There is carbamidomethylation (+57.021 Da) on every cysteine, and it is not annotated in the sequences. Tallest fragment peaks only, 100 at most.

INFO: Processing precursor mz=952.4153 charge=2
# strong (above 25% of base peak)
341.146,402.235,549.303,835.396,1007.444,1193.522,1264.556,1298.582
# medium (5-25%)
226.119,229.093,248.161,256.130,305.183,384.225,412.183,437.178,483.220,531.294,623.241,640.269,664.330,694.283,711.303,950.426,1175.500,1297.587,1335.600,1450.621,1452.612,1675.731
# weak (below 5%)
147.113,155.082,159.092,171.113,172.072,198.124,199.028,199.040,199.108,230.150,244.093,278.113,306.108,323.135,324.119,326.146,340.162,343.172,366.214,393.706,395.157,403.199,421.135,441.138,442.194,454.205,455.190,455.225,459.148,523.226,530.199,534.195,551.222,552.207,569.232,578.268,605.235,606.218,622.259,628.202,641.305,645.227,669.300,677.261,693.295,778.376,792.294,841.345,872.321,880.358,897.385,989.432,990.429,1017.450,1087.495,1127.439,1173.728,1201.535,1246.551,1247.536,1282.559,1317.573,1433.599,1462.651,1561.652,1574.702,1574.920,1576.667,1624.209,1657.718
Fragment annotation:
y1	147.113
int. PG	155.082
imm W	159.092
int. GN	172.072
int. PQ-28	198.124
int. PQ	226.119
b3	229.093
y2-18	230.150
int. QD	244.093
y2	248.161
int. PGT	256.130
y3	305.183
b4	326.146
int. NPQ	340.162
int. PQD	341.146
y4-18	384.225
y4	402.235
int. FPGT	403.199
int. PQDA	412.183
b5-17	437.178
b5	454.205
int. NPQD	455.190
int. PQDAA	483.220
y5-18	531.294
y5	549.303
b6-18	551.222
b6-17	552.207
b6	569.232
b7-18	622.259
b7-17	623.241
b7	640.269
y6	664.330
int. PQDAAW	669.300
b8-18	693.295
b8-17	694.283
b8	711.303
y7	778.376
y8	835.396
b9-17	880.358
b9	897.385
y9	950.426
y10-18	989.432
y10	1007.444
y11	1193.522
y12-18	1246.551
y12-17	1247.536
y12	1264.556
y13	1335.600
y14-17	1433.599
y14	1450.621
y15-17	1561.652
y16-18	1657.718
y16	1675.731
Peptide: GGNPQDAAWGDGNDFPGTK - 99%
Mods: none
Elemental formula: C81H114N24O30
Calculated mass: 1902.8133 Da
Precursor error: +1.5 ppm
Share of listed intensity explained: 82%
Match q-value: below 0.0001
Source protein: Sulfatase-modifying factor enzyme-like domain-containing protein (TPHV1_80003, A0A0B7H1Y9)
Precursor neutral mass: 1902.816 Da
Order not fixed by the main ion series: G1-N3

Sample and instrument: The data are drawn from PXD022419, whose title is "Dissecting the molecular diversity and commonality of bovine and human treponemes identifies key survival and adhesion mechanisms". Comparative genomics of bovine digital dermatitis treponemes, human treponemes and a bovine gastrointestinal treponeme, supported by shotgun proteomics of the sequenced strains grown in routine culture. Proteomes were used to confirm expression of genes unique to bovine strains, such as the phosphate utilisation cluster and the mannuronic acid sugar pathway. Experimental condition: organism: Treponema phagedenis; material: cell pellet. The proteins had been digested by trypsin. Instrument of acquisition: Q Exactive.